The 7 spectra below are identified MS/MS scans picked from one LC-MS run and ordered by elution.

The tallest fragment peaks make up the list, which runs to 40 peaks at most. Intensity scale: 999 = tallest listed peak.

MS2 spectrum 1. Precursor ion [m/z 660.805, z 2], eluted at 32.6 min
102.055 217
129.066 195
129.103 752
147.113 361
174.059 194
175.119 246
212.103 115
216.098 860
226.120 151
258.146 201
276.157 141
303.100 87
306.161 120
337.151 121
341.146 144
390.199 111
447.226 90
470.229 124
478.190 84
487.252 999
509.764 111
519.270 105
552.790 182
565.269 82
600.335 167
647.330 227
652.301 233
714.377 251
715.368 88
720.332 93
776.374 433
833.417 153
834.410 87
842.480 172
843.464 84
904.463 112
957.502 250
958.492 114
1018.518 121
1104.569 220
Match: (ac)-MENKEQNVMR
Reliability: 0.99
Mods: acetylation on the N-terminus
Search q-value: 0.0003
From protein: 60S ribosomal protein L11a, putative (PF3D7_0719600, Q8IBQ6)
Residues: 1-10
Identified fragments:
  102.06 E immonium
  174.06 b1
  175.12 y1
  303.10 b2
  306.16 y2
  509.76 y8(2+)
  519.27 y4
  565.27 y9-18(2+)
  647.33 y5
  652.30 p-17(2+)
  776.37 y6
  904.46 y7
  1018.52 y8

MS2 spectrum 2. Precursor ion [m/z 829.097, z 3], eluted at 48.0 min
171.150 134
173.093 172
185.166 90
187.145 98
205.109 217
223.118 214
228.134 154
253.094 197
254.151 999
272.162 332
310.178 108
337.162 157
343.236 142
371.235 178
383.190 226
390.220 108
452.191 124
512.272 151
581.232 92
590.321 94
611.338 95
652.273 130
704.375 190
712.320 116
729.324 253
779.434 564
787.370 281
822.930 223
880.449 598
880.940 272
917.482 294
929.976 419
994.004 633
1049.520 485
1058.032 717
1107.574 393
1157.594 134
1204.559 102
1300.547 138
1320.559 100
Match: ATVVQQVDQTNRLDNVNSVTQR
Reliability: 0.90
Mods: none
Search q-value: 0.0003
From protein: Duffy binding-like merozoite surface protein (PF3D7_1035700, Q8IJ52)
Residues: 495-516
Identified fragments:
  173.09 b2
  228.13 VQ internal
  254.15 b3-18
  272.16 b3
  343.24 a4
  371.24 b4
  590.32 y5
  704.38 y6
  822.93 y14(2+)
  880.45 y15(2+)
  917.48 y8
  929.98 y16(2+)
  994.00 y17(2+)
  1049.52 y18-17(2+)
  1058.03 y18(2+)
  1107.57 y19(2+)

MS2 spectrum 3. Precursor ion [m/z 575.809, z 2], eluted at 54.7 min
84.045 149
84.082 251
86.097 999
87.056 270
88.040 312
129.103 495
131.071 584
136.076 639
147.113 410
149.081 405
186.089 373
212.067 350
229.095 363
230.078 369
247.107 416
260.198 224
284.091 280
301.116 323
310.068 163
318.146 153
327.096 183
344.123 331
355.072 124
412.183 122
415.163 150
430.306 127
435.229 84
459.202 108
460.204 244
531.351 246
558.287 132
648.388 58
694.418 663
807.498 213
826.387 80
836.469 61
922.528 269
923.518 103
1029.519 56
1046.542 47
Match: NNDIYTGILK
Reliability: 0.99
Mods: none
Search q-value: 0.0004
From protein: Nucleolar complex protein 2, putative (PF3D7_1340300, Q8IDT3)
Residues: 413-422
Identified fragments:
  84.08 K-17 immonium
  86.10 L/I immonium
  87.06 a1
  88.04 D immonium
  129.10 y1-18
  136.08 Y immonium
  147.11 y1
  212.07 b2-17
  229.10 b2
  230.08 ND internal
  260.20 y2
  327.10 b3-17
  344.12 b3
  430.31 y4
  435.23 IYTG internal
  531.35 y5
  694.42 y6
  807.50 y7
  922.53 y8

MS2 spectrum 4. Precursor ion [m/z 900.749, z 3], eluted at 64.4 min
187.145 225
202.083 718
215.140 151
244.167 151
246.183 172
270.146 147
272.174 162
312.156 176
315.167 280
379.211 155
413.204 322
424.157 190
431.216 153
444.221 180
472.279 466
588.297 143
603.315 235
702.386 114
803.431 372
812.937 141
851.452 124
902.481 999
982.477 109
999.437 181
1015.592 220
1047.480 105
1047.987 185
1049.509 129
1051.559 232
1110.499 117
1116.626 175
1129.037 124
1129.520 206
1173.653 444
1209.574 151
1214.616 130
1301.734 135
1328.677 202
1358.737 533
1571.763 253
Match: SNLEYMEYVNENYSLQEQYKR
Reliability: 0.90
Mods: none
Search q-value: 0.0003
From protein: Transporter, putative (PF3D7_0305300, O97238)
Residues: 717-737
Identified fragments:
  202.08 b2
  315.17 b3
  424.16 EYM internal
  851.45 y6
  1047.48 y16(2+)
  1047.99 y16(2+)+i
  1051.56 y8
  1129.04 y17(2+)
  1214.62 y9
  1328.68 y10
  1571.76 y12

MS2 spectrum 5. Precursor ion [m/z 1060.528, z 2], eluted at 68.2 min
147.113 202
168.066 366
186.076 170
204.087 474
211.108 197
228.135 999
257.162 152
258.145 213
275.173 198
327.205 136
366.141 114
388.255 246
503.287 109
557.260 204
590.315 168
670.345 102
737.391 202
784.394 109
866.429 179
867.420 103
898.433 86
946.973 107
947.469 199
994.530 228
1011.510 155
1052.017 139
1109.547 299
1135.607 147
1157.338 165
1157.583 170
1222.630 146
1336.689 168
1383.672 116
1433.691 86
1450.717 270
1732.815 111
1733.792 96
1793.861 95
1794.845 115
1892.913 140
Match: VQVDDINNIDKEFSDLQK
Reliability: 0.99
Mods: none
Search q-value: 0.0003
From protein: Polyadenylate-binding protein 2, putative (PF3D7_0923900, Q8I2R8)
Residues: 23-40
Identified fragments:
  147.11 y1
  211.11 b2-17
  228.14 b2
  257.16 y2-18
  258.15 y2-17
  275.17 y2
  327.21 b3
  388.26 y3
  503.29 y4
  557.26 b5
  590.32 y5
  670.35 b6
  737.39 y6
  784.39 b7
  866.43 y7
  898.43 b8
  946.97 y16(2+)
  947.47 y16(2+)+i
  994.53 y8
  1011.51 b9
  1052.02 p-17(2+)
  1109.55 y9
  1222.63 y10
  1336.69 y11
  1383.67 b12
  1433.69 y12-17
  1450.72 y12
  1732.82 b15
  1793.86 y15
  1892.91 y16

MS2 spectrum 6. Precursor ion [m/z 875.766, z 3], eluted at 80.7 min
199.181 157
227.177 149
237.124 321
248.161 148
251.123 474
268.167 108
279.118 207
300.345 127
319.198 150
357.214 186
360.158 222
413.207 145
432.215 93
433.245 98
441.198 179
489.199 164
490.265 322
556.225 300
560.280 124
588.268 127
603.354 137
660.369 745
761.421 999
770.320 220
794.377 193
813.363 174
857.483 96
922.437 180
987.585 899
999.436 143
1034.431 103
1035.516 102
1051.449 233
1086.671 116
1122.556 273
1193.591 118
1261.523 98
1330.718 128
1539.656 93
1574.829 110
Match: MFTGNEEKNPFDEVIITGLGNATK
Reliability: 0.99
Mods: none
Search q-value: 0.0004
From protein: Endonuclease ALBA3 (ALBA3, Q8IJX8)
Residues: 34-57
Identified fragments:
  199.18 II-28 internal
  227.18 II internal
  237.12 y5-17(2+)
  248.16 y2
  251.12 a2
  279.12 b2
  319.20 y3
  360.16 PFD internal
  433.25 y4
  489.20 PFDE internal
  490.27 y5
  588.27 PFDEV internal
  603.35 y6
  660.37 y7
  761.42 y8
  770.32 b13(2+)
  857.48 y9-17
  987.59 y10
  1034.43 b9-17
  1051.45 b9
  1086.67 y11
  1330.72 y13
  1539.66 b13
  1574.83 y15

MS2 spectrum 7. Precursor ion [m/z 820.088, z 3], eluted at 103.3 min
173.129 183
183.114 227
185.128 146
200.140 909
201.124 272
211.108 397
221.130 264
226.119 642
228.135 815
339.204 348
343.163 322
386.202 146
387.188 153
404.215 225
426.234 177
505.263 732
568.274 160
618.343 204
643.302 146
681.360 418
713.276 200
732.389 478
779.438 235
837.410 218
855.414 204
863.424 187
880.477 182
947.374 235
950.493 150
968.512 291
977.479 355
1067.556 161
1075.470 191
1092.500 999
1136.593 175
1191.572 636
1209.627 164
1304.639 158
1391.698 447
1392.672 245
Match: NLDPQISSLVSLVDNMNITQEK
Reliability: 0.99
Mods: none
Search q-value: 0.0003
From protein: Pfmc-2TM Maurer's cleft two transmembrane protein (PF3D7_0114100, B9ZSJ3)
Residues: 71-92
Identified fragments:
  173.13 IS-28 internal
  183.11 IS-18 internal
  200.14 a2
  201.12 IS internal
  211.11 b2-17
  226.12 PQ internal
  228.14 b2
  339.20 PQI internal
  343.16 b3
  386.20 y3-18
  387.19 y3-17
  404.22 y3
  426.23 PQIS internal
  505.26 y4
  568.27 b5
  618.34 y5
  681.36 b6
  732.39 y6
  837.41 b8-18
  855.41 b8
  863.42 y7
  950.49 b9-18
  968.51 b9
  977.48 y8
  1075.47 y9-17
  1092.50 y9
  1136.59 b11-18
  1191.57 y10
  1304.64 y11
  1391.70 y12

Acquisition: The analysed material came from Plasmodium falciparum 3D7. Digest: trypsin. MS/MS on Q Exactive HF-X, fragmentation by HCD.